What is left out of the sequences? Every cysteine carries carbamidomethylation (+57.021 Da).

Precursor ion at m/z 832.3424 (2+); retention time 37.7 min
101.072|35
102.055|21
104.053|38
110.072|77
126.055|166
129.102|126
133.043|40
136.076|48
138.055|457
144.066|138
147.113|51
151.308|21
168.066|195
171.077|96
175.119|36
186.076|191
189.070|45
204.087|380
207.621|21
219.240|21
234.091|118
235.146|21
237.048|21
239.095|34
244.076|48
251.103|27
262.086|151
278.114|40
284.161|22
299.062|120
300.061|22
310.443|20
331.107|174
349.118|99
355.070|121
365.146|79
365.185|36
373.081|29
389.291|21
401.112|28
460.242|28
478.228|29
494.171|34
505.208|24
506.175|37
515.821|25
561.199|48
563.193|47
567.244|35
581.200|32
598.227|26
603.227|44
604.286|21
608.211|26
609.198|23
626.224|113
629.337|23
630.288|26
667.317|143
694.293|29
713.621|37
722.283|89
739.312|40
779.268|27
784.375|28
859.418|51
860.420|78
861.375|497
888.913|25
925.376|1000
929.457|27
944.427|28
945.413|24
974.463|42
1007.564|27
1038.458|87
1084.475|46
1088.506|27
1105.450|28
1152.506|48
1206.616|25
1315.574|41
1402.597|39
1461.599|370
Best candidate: CTSYNIPCTSDM(ox)AK
Match probability: 99%
Chemical formula: C66H106N18O26S3
Monoisotopic mass: 1662.6688 Da
Error: +0.9 ppm
Share of listed intensity explained: 47%
Cleavages seen: 8 of 13
Source protein: Protein transport protein Sec24C (SEC24C, P53992)
Neutral mass: 1662.670 Da
Order taken from the database: C1-T2, P7-T9, S10-D11, M12-A13
Peak assignments: y1 at 147.113, y3 at 365.185, y5 at 567.244, y8 at 925.376, y9 at 1038.458, y10 at 1152.506, y11 at 1315.574, y12 at 1402.597, b2 at 262.086, b3 at 349.118, b5 at 626.224, b6 at 739.312, y1-H2O at 129.102, y8-CH4SO at 861.375, y9-CH4SO at 974.463, y10-CH4SO at 1088.506, b2-H2O at 244.076, b3-H2O at 331.107, b4-H2O at 494.171, b5-H2O at 608.211, b5-NH3 at 609.198, b6-NH3 at 722.283, a1 at 133.043, a2 at 234.091, a5 at 598.227, SYN internal at 365.146, SYNI internal at 478.228, PCTSD internal at 561.199, immonium M at 104.053, immonium Y at 136.076

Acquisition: Taxonomy: Homo sapiens. Sample details: material: bladder tissue; method: LC-MS/MS, Q Exactive HF. The proteins underwent trypsin digestion. Fragmentation | HCD.